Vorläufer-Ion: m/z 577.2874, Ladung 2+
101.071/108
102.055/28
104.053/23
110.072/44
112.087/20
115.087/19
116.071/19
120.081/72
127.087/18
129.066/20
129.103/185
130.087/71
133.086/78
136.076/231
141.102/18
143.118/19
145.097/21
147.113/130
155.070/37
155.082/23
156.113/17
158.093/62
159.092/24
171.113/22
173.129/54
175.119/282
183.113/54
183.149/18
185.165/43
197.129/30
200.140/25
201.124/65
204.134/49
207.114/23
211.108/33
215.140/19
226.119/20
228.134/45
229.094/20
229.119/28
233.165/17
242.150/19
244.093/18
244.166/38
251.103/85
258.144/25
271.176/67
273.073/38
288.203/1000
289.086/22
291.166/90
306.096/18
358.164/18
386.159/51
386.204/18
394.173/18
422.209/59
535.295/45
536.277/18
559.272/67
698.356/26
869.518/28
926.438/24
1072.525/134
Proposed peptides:
* LNNNYLMSGK, probability 99%
Theoretical neutral mass: 1152.5597 Da | Precursor mass error: +0.4 ppm | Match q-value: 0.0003 | From protein: Centromere protein C (CENPC, Q03188) | Location: 689-698 | Precursor neutral mass: 1152.560 Da | Residues the ladder does not order: L1-N2
Interpreted peaks: 136.076 (imm(Y)), 129.103 (y1-H2O), 147.113 (y1), 291.166 (y3), 130.087 (y1-NH3), 422.209 (y4), 204.134 (y2), 228.134 (b2), 535.295 (y5), 211.108 (b2-NH3), 698.356 (y6), 200.140 (a2), 926.438 (y8), 104.053 (imm(M))

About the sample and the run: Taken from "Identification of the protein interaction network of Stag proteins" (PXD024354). Sample organism: Homo sapiens. Sample details: strain: HCT116 RAD21-mAID-mClover OsTIR1; material: chromatin-bound protein immunoprecipitate. The peptides come from proteins digested with trypsin. Mass spectrometer used: Q Exactive. These are deconvoluted peaks, so an ion of higher charge, the precursor included, can appear at its 1+ m/z.